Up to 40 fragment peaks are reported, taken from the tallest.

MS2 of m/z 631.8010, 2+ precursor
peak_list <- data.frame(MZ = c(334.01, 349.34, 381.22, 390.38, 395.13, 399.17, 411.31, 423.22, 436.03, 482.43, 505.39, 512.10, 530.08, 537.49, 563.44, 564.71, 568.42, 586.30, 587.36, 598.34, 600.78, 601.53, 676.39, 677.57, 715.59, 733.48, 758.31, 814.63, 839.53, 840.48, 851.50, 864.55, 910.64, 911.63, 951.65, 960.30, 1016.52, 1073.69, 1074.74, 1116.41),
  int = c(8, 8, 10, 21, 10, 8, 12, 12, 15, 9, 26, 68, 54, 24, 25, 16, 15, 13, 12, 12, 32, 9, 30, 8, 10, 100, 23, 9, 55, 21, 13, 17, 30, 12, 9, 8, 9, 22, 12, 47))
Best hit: (pyro)-QSLSMVEDSGVK
Probability: 0.99
PTMs: cyclisation to pyroglutamate on the N-terminus
Elemental formula: C52H87N13O21S
Calculated mass: 1261.5860 Da
Precursor error: +1.1 ppm
Matched intensity: 38%
Bond coverage: 7 of 11
Stretches of unproven order: Q1-L3, V6-E7, G10-V11
Annotated peaks:
381.22 → b4-H2O
390.38 → y4
399.17 → b4
505.39 → y5
530.08 → b5
733.48 → y7
758.31 → b7
864.55 → y8
951.65 → y9
960.30 → b9
1116.41 → b11

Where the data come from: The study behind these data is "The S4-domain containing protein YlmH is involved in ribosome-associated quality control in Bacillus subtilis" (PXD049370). The sample under study is from Bacillus subtilis subsp. subtilis str. 168. Sample details: strain: 168; material: cells; medium: LB; extract: anti-FLAG affinity pull-down, in-gel tryptic digest. Protease used: trypsin. Instrument for these spectra: Q Exactive Plus. MS2 resolution: low (0.5 m/z tolerance).